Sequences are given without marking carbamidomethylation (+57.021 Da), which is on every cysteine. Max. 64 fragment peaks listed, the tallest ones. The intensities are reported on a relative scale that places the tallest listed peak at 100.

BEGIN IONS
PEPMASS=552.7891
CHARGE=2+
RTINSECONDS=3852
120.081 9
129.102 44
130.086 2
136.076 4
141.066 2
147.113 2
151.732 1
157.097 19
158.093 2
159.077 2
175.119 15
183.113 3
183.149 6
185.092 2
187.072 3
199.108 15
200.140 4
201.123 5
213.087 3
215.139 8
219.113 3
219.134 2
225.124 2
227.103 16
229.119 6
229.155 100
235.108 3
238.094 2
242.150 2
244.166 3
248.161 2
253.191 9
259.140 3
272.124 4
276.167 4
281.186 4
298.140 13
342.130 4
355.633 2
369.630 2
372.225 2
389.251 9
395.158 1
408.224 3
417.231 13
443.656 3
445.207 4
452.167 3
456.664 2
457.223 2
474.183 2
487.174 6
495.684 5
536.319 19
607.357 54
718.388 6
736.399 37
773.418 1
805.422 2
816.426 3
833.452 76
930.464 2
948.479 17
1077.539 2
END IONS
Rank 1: (carb)-IDPEAFITR [99%]
Elemental formula: C49H77N13O16 | Theoretical neutral mass: 1103.5611 Da | Intensity explained: 67% | Bonds covered: 8 of 8 | Taxon: Homo sapiens | Neutral mass: 1103.564 Da
Annotation: y1 (175.12), y2 (276.17), y3 (389.25), y4 (536.32), y5 (607.36), y6 (736.40), y7 (833.45), y7++ (417.23), y8 (948.48), b1 (157.10), b2 (272.12), b8 (930.46), y1-NH3 (158.09), y2-NH3 (259.14), y3-NH3 (372.23), y6-H2O (718.39), y7-NH3 (816.43), y7-H2O++ (408.22), a1 (129.10), internal DP-CO (185.09), internal PE-CO (199.11), internal DP (213.09), internal IT (215.14), internal AF (219.11), internal PE (227.10), internal PEA (298.14), internal DPE (342.13), internal PEAF (445.21), imm(F) (120.08)

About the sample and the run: The specimen is from Homo sapiens. Conditions of this sample: clinical group: histologically normal; time: adult; material: monocytes; extract: basic reversed-phase peptide fractionation; method: basic reversed-phase fractionation, LTQ Orbitrap Elite; fraction: 11. Proteins were subjected to digestion with trypsin. Which fragmentation method? HCD.